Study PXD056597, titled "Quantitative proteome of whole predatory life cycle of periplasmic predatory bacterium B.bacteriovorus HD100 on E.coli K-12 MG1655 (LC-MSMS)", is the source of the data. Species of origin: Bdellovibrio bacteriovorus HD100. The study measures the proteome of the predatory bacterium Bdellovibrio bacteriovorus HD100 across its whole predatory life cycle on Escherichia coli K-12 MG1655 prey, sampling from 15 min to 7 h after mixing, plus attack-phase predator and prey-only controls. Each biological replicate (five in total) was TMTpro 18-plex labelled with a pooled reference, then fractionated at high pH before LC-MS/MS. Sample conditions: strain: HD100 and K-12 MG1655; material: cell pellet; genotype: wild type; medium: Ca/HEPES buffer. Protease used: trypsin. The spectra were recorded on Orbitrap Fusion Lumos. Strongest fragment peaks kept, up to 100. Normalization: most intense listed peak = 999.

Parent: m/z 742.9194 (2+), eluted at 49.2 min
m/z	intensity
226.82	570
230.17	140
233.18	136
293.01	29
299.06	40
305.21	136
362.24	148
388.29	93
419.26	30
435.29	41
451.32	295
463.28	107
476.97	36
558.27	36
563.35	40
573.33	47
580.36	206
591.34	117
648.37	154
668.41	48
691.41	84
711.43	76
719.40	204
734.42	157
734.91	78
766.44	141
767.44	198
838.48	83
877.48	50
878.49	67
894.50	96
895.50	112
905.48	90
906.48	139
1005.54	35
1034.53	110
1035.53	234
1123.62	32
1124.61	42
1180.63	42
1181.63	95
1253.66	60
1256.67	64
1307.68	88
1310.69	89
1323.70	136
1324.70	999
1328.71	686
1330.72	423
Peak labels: 451.32: y1 +K(+304.21) | 580.36: y2 +E | 766.44: y3 +W | 894.50: y5 +GA | 1123.62: y7 +TQ | 362.24: b1 +(+304.21)-G | 463.28: b2 +T | 591.34: b3 +Q | 648.37: b4 +G | 719.40: b5 +A | 905.48: b6 +W | 1034.53: b7 +E | 877.48: y5-17 | 1005.54: y6-17 | 573.33: b3-18 | 435.29: a2 | 563.35: a3 | 691.41: a5 | 734.42: p-17^2 | 305.21: tag ion
Match: (+304.21)-GTQGAWEK(+304.21) (prob. 99%)
Mods: a TMTpro tag on the N-terminus and a TMTpro tag on K8; Elemental formula: C54[13C]14H107N13[15N]4O19; Monoisotopic mass: 1483.8280 Da; Precursor mass error: -2.5 ppm; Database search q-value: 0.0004; Protein match: Alkylphosphonate ABC tranporter (phoD, Q6MPJ4); Measured neutral mass: 1483.824 Da; Order not shown by the fragments: none